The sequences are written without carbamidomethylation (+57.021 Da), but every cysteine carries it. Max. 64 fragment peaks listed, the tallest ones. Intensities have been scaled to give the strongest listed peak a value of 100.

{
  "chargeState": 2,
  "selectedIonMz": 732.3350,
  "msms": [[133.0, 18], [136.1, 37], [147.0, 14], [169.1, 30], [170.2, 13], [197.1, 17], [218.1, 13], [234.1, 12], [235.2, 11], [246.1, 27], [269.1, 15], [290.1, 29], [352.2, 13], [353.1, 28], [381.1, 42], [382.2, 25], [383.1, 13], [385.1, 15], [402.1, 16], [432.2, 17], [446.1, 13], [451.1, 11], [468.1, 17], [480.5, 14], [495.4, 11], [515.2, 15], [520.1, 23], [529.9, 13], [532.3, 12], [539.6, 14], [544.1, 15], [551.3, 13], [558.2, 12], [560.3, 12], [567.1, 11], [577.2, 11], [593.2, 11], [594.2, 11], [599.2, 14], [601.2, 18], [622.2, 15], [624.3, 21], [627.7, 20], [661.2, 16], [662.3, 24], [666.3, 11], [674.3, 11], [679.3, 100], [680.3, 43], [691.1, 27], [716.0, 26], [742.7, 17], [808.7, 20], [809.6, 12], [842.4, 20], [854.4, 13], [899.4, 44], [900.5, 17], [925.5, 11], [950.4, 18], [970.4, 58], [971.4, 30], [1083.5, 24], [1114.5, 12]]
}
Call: YGCIAGYPNGTYK - 0.99
Chemical formula: C66H94N16O20S
Precursor error: +0.2 ppm
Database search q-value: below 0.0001
Protein's organism: Trichodesmium erythraeum
Precursor neutral mass: 1462.655 Da
Residues the ladder does not order: Y1-C3, P8-N9, G10-Y12
Peak assignments:
147.0: y1
353.1: a3
381.1: b3
468.1: y4
594.2: a6
622.2: b6
679.3: y6
680.3: y6 isotope
842.4: y7
899.4: y8
900.5: y8 isotope
970.4: y9
971.4: y9 isotope
1083.5: y10

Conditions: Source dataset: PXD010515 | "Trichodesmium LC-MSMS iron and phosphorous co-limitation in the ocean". Species of origin: Trichodesmium erythraeum IMS101. The sample: strain: IMS101. Digest: trypsin. Acquisition instrument: Orbitrap Fusion. MS2 resolution: low (0.5 m/z tolerance).